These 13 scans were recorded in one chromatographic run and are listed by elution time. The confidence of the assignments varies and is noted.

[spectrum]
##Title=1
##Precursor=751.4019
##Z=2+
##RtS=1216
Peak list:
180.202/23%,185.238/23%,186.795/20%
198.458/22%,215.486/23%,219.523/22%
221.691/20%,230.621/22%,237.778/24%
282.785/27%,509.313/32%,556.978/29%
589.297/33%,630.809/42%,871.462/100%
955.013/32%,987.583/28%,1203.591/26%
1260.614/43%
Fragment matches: y5 = 589.30; y8 = 871.46; y12 = 1203.59; y13 = 1260.61; y13(2+) = 630.81
Leading candidate: KLGSSSAPGKPSETR
How sure: 90%
Runners-up: none
Monoisotopic mass: 1500.7896 Da; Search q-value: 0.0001; Source protein: Uncharacterized protein (CTHT_0014760, G0S1T6); Residues: 463-477

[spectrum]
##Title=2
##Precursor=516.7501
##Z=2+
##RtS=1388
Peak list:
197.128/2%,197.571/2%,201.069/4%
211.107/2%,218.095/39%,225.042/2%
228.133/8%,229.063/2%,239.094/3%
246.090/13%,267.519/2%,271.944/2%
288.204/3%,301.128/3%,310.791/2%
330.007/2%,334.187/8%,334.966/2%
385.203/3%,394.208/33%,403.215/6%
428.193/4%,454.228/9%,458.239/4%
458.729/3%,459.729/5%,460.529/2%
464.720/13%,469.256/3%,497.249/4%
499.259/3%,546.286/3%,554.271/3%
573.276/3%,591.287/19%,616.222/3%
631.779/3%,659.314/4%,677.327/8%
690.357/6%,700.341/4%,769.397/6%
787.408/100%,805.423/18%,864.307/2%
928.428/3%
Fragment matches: y4 = 454.23; y5 = 591.29; y6 = 690.36; y7 = 787.41; y7(2+) = 394.21; y8(2+) = 459.73; b2 = 246.09; y5-H2O = 573.28; y7-H2O = 769.40; y7-H2O(2+) = 385.20; b2-NH3 = 229.06; a2 = 218.10; internal PV = 197.13; internal HY = 301.13; internal PVH = 334.19; internal PVHY = 497.25; internal PVHYG = 554.27
Leading candidate: NMPVHYGSK
How sure: 99%
Runners-up: none
Monoisotopic mass: 1031.4859 Da; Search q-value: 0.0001; Source protein: 2-oxoisovalerate dehydrogenase subunit alpha (CTHT_0043530, G0S8V2); Residues: 195-203

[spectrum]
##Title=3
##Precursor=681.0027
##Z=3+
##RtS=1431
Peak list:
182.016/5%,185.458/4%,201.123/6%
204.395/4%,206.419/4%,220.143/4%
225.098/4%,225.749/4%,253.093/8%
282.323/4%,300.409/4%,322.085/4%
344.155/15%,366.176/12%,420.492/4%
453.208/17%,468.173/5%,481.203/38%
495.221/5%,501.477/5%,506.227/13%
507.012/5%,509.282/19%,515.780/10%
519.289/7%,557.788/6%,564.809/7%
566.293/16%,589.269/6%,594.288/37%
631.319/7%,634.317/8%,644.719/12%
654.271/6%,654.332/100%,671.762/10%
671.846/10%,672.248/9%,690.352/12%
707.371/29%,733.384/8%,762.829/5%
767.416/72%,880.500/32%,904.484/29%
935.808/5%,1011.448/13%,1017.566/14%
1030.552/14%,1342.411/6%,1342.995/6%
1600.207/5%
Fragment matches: y4 = 519.29; y5 = 634.32; y6 = 733.38; y9 = 1030.55; y9(2+) = 515.78; b9 = 1011.45; b9(2+) = 506.23; b11-H2O(2+) = 589.27
Leading candidate: SVREHTEGDPSLVDESKR
How sure: 60%
Runners-up: something unlisted, 40%

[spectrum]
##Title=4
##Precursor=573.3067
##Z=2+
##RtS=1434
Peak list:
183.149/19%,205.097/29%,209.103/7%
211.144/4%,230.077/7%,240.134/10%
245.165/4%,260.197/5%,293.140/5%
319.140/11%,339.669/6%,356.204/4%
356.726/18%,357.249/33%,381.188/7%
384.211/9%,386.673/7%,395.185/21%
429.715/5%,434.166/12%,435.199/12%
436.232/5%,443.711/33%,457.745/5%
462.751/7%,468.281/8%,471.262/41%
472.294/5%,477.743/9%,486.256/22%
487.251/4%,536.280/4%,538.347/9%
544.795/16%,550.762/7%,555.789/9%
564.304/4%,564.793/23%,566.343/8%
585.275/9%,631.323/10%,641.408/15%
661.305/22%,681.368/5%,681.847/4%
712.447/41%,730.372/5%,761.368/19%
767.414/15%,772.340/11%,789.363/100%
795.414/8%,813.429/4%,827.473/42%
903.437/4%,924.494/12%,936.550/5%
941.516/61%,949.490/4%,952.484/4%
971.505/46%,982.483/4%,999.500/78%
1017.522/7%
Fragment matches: y2 = 260.20; y3 = 357.25; y5 = 641.41; y6 = 712.45; y6(2+) = 356.73; y7 = 827.47; y8 = 941.52; y8(2+) = 471.26; y9(2+) = 544.80; b2 = 205.10; b3 = 319.14; b4 = 434.17; b6 = 661.31; b7 = 789.36; b7(2+) = 395.19; b8(2+) = 443.71; b9 = 999.50; y4-NH3 = 468.28; y8-NH3 = 924.49; y8-NH3(2+) = 462.75; y9-NH3(2+) = 536.28; b7-NH3 = 772.34; b7-NH3(2+) = 386.67; b8-NH3(2+) = 435.20; a7 = 761.37; a9 = 971.51; p-H2O(2+) = 564.30; p-NH3(2+) = 564.79; internal PI-CO = 183.15; internal PI = 211.14; internal ND = 230.08; internal ARQ = 356.20
Leading candidate: GFNDARQPIK
How sure: 99%
Runners-up: none
Monoisotopic mass: 1144.5989 Da; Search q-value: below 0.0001; Source protein: NADH-ubiquinone oxidoreductase chain 4 (CTHT_m000480, G1DJA7); Residues: 41-50

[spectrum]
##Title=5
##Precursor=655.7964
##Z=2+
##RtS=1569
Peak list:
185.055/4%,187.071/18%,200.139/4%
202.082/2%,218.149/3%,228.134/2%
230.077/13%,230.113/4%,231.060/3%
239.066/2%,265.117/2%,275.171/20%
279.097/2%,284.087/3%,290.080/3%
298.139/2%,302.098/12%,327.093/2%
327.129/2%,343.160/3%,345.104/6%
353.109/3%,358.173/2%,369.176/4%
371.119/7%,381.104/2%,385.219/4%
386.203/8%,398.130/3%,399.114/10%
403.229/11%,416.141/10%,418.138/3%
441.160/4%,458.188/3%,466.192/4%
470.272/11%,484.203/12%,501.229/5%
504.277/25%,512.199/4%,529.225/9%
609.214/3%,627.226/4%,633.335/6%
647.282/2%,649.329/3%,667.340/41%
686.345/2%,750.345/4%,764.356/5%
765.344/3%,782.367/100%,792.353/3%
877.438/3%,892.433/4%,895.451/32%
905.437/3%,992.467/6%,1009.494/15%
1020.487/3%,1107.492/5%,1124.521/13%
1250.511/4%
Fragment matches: y2 = 218.15; y3 = 275.17; y4 = 403.23; y5 = 504.28; y6 = 667.34; y7 = 782.37; y8 = 895.45; y9 = 1009.49; y10 = 1124.52; b2 = 187.07; b3 = 302.10; b4 = 416.14; b5 = 529.23; y2-H2O = 200.14; y4-H2O = 385.22; y4-NH3 = 386.20; y6-H2O = 649.33; y7-H2O = 764.36; y7-NH3 = 765.34; y8-H2O = 877.44; y9-NH3 = 992.47; y10-NH3 = 1107.49; b3-H2O = 284.09; b4-H2O = 398.13; b4-NH3 = 399.11; b5-NH3 = 512.20; b6-NH3 = 627.23; a5 = 501.23; p-NH3(2+) = 647.28; internal DN-CO = 202.08; internal NL = 228.13; internal DN = 230.08; internal TQ = 230.11; internal DD = 231.06; internal YT = 265.12; internal DY = 279.10; internal DNL = 343.16; internal DDN = 345.10; internal TQGA = 358.17; internal DDNL = 458.19
Leading candidate: ADDNLDYTQGAK
How sure: 99%
Runners-up: none
Monoisotopic mass: 1309.5786 Da; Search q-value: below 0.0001; Source protein: dynamin GTPase (CTHT_0059440, G0SER5); Residues: 670-681

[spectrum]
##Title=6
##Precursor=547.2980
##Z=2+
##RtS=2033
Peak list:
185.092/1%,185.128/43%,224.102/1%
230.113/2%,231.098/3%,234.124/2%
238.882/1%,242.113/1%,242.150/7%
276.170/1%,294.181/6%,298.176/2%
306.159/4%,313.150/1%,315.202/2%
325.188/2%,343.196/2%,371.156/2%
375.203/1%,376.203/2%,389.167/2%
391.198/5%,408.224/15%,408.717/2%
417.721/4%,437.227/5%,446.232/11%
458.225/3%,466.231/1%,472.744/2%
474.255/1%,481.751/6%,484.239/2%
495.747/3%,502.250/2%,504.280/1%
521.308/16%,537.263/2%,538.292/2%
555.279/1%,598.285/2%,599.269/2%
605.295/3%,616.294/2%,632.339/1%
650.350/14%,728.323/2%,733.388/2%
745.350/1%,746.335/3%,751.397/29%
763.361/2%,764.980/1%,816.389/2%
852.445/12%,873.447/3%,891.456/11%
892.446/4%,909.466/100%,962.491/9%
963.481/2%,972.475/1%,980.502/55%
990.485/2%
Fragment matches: y2 = 294.18; y3 = 408.22; y4 = 521.31; y5 = 650.35; y6 = 751.40; y6(2+) = 376.20; y7 = 852.45; y8 = 909.47; y9 = 980.50; b2 = 185.13; b3 = 242.15; b4 = 343.20; y2-H2O = 276.17; y3-NH3 = 391.20; y4-NH3 = 504.28; y5-H2O = 632.34; y6-H2O = 733.39; y7-H2O(2+) = 417.72; y8-H2O = 891.46; y8-NH3 = 892.45; y8-H2O(2+) = 446.23; y9-H2O = 962.49; y9-NH3 = 963.48; y9-H2O(2+) = 481.75; b4-H2O = 325.19; b6-H2O = 555.28; a4 = 315.20; p-H2O(2+) = 538.29; internal AGT = 230.11; internal TE = 231.10; internal LNF = 375.20; internal GTTE = 389.17; internal TELN = 458.23
Leading candidate: LAGTTELNFK
How sure: 99%
Runners-up: none
Monoisotopic mass: 1092.5815 Da; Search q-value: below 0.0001; Source protein: PH domain-containing protein (CTHT_0043960, G0S8Z2); Residues: 445-454

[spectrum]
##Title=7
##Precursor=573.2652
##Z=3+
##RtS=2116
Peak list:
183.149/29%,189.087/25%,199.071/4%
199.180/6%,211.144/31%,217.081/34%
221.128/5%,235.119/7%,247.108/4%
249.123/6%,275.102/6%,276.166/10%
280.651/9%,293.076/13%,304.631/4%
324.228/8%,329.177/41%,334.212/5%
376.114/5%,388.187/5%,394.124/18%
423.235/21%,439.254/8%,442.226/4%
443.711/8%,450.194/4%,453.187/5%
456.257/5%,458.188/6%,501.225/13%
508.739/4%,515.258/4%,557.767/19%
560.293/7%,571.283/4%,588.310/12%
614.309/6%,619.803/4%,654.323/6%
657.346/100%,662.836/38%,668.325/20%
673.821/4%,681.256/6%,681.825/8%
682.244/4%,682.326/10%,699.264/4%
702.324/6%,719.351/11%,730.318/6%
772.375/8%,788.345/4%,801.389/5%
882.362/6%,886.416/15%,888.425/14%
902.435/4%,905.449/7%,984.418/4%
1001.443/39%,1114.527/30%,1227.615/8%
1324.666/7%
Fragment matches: y5 = 588.31; y6 = 719.35; y8 = 905.45; b4 = 453.19; y4-H2O = 456.26; y5-NH3 = 571.28; y6-NH3 = 702.32; y7-NH3 = 801.39; y8-NH3 = 888.43; b6-H2O = 682.24; b8-H2O = 882.36
Leading candidate: [Gln->pyro-Glu]-QHGFC[Carbamidomethyl]SISVMNEVAR
How sure: 90%
Runners-up: none
Monoisotopic mass: 1716.7712 Da; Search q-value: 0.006; Source protein: Uncharacterized protein (CTHT_0052320, G0SDM6); Residues: 152-166

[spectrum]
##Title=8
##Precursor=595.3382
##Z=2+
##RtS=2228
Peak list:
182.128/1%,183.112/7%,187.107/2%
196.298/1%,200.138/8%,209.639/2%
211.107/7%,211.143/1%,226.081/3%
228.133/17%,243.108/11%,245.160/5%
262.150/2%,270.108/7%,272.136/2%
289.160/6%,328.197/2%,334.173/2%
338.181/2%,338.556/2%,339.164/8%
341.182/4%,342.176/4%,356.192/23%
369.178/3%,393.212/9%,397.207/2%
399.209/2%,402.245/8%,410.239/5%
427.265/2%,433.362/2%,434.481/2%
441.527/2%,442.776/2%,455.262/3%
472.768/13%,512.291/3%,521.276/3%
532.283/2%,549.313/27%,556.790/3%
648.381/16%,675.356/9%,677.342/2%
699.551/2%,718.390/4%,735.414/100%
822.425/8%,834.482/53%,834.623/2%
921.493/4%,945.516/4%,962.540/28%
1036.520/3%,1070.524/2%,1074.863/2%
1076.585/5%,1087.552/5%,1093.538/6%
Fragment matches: y2 = 289.16; y3 = 402.25; y4 = 549.31; y5 = 648.38; y6 = 735.41; y7 = 834.48; y8 = 962.54; y9 = 1076.59; b2 = 228.13; b3 = 356.19; b4 = 455.26; y2-NH3 = 272.14; y4-NH3 = 532.28; y6-NH3 = 718.39; y8-NH3 = 945.52; y8-H2O(2+) = 472.77; b2-NH3 = 211.11; b3-H2O = 338.18; b3-NH3 = 339.16; a2 = 200.14; a3 = 328.20; a4 = 427.27; internal VS = 187.11; internal NQ = 243.11; internal SVF = 334.17; internal NQV = 342.18
Leading candidate: LNQVSVFINR
How sure: 99%
Runners-up: none
Monoisotopic mass: 1188.6615 Da; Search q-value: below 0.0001; Source protein: Cytochrome c oxidase subunit 2 (CTHT_m000310, G1DJA1); Residues: 203-212

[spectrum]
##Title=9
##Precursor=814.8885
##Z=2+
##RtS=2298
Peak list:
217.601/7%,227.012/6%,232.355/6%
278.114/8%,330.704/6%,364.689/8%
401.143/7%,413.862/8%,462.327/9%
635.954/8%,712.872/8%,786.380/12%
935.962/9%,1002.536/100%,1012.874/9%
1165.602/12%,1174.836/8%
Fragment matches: y8 = 1002.54; y9 = 1165.60; internal YN = 278.11
Leading candidate: EGYNYPFVVQEQR
How sure: 60%
Runners-up: something unlisted, 40%

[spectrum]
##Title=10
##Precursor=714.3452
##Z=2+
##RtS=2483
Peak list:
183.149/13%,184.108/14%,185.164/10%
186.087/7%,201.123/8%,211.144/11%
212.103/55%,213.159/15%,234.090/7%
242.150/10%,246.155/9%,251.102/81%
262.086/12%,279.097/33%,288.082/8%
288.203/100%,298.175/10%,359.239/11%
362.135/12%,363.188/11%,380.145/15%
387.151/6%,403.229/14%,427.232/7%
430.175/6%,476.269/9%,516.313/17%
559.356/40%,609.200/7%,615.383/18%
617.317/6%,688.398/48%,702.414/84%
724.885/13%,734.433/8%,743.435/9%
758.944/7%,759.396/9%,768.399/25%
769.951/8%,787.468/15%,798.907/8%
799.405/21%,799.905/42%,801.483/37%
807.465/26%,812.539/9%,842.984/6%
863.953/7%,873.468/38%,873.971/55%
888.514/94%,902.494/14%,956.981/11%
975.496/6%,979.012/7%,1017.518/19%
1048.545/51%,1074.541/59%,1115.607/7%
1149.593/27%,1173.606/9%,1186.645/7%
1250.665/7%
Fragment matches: y2 = 288.20; y3 = 403.23; y4 = 516.31; y5 = 615.38; y6 = 702.41; y7 = 801.48; y8 = 888.51; y9 = 1048.55; y10 = 1149.59; b2 = 279.10; b3 = 380.15; b3-H2O = 362.14; b5-H2O = 609.20; a2 = 251.10; internal TC[Carbamidomethyl]-CO = 234.09; internal TC[Carbamidomethyl] = 262.09
Leading candidate: DYTC[Carbamidomethyl]SVSVIDLR
How sure: 99%
Runners-up: none
Monoisotopic mass: 1426.6762 Da; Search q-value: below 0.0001; Source protein: Sterol-4-alpha-carboxylate 3-dehydrogenase ERG26, decarboxylating (CTHT_0009530, G0S0C5); Residues: 32-43
Probable second peptide in the scan: VLFKKPVPATTTTTAGAVGDDVESILAR/4 at m/z 715.15, with b2 = 213.16; y2 = 246.16; y3 = 359.24; y5 = 559.36; y6 = 688.40; y7 = 787.47; b7 = 812.54; y8 = 902.49; y9 = 1017.52; y10 = 1074.54; y11 = 1173.61

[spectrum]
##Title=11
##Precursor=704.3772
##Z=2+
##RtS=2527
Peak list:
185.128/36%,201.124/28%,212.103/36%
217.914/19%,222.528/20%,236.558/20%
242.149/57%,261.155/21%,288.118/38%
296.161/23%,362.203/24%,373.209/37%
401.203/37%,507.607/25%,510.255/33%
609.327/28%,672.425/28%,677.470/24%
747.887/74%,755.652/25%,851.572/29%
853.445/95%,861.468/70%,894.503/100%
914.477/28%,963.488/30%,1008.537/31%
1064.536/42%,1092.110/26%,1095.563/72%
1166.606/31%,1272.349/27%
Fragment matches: y9 = 861.47; y10 = 1008.54; y11 = 1095.56; y12 = 1166.61; b3 = 242.15
Leading candidate: AGIASFSDAVTAAVK
How sure: 90%
Runners-up: none
Monoisotopic mass: 1406.7405 Da; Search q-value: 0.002; Source protein: GB1/RHD3-type G domain-containing protein (SEY1, G0RYQ1); Residues: 416-430

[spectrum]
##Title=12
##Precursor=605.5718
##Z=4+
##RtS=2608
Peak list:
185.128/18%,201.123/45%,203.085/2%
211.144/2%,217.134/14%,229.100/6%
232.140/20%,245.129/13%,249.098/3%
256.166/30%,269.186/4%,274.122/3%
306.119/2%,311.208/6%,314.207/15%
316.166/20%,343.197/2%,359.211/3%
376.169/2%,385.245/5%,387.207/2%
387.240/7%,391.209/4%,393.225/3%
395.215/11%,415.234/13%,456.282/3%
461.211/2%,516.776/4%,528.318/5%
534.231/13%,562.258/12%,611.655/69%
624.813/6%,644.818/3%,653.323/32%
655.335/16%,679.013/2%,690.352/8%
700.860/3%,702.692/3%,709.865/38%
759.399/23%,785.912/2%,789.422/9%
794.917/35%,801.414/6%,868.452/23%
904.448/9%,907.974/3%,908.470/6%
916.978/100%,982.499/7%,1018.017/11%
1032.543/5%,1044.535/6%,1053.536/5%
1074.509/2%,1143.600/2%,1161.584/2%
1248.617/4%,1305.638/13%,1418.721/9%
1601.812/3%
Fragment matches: y2 = 232.14; y4 = 461.21; y5 = 562.26; y6 = 690.35; y7 = 789.42; y7(2+) = 395.22; y8 = 904.45; y9 = 1032.54; y9(2+) = 516.78; y10 = 1161.58; y11 = 1248.62; y11(2+) = 624.81; y12 = 1305.64; y12(2+) = 653.32; y13 = 1418.72; y13(2+) = 709.87; y14(2+) = 759.40; y15(2+) = 794.92; y16(2+) = 868.45; y17(2+) = 916.98; y17(3+) = 611.66; y18(2+) = 982.50; y18(3+) = 655.34; y19(2+) = 1018.02; y19(3+) = 679.01; y20(2+) = 1053.54; y20(3+) = 702.69; b2 = 201.12; b3 = 314.21; b4 = 385.25; b5 = 456.28; y13-H2O(2+) = 700.86; y15-H2O(2+) = 785.91; y17-H2O(2+) = 907.97; y17-NH3(2+) = 908.47; y20-H2O(2+) = 1044.54; internal IA = 185.13; internal AM = 203.09; internal PF-CO = 217.13; internal MP = 229.10; internal PF = 245.13; internal IAA = 256.17; internal AAM = 274.12; internal PFA = 316.17; internal KDV = 343.20; internal MPF = 376.17; internal IAAM = 387.21; internal PFAV = 415.23; internal PFAVI = 528.32
Leading candidate: SLIAAMPFAVIGSEKDVKTNDGR
How sure: 99%
Runners-up: none
Monoisotopic mass: 2418.2577 Da; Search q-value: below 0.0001; Source protein: Putative GTP binding protein (CTHT_0061230, G0SF92); Residues: 223-245

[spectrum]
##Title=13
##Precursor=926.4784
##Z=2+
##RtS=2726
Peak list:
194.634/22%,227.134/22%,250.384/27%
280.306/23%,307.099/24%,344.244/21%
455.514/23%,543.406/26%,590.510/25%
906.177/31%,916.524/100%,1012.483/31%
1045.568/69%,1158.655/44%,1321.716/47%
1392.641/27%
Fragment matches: y8 = 916.52; y9 = 1045.57; y10 = 1158.66; y11 = 1321.72
Leading candidate: TVNDTYIEPISFTVPR
How sure: 90%
Runners-up: none
Monoisotopic mass: 1850.9414 Da; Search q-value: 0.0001; Source protein: Coronin (CTHT_0070970, G0SFI7); Residues: 341-356

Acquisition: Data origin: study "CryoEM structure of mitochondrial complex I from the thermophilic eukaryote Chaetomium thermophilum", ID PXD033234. Sample organism: Thermochaetoides thermophila. Sample conditions: material: purified mitochondrial complex I. Proteolytic enzyme: trypsin. Recorded with HCD fragmentation (instrument: Orbitrap Fusion Lumos).